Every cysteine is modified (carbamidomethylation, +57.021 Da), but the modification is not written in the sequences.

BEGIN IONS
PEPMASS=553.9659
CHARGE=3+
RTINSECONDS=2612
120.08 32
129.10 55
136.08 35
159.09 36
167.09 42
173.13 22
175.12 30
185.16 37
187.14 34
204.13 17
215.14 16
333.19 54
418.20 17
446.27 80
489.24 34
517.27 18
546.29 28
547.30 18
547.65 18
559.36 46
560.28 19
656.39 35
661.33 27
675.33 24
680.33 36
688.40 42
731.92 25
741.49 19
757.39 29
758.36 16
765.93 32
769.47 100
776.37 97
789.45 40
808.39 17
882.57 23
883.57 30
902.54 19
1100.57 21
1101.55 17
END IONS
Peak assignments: 175.12 is y1, 333.19 is y3, 446.27 is y4, 559.36 is y5, 688.40 is y6, 789.45 is y7, 902.54 is y8, 758.36 is b8, 1101.55 is b11
Leading candidate: GAGTN(deam)EKVLTEIIASR - 55%; alternatively GAGTNEKVLTEIIASR as its M+1 isotope - 10%
Observed mass: 1658.876 Da

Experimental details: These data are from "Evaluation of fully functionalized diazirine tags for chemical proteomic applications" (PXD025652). The sample under study is from Homo sapiens. The protease used was trypsin. The fragmentation method was HCD, and the measurements were made on Orbitrap Fusion Lumos.